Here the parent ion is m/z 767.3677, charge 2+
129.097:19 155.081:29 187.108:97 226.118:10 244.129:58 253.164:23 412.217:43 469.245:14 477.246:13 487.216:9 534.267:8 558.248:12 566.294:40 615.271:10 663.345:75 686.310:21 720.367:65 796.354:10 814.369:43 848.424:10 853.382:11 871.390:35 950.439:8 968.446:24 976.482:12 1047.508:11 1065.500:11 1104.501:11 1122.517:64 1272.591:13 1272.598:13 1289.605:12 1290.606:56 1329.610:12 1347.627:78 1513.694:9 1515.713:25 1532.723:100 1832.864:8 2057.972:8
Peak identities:
| m/z | ion |
|---|---|
| 226.118 | b3+ |
| 244.129 | y3+ |
| 1272.598 | b16-H2O+ |
| 1290.606 | b16+ |
Suggested sequence: GAPGEKGEGGPPGAAGPAG
Match probability: 0.50
Runners-up: none in contention
Observed mass: 1532.721 Da

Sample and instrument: The digesting enzyme was trypsin.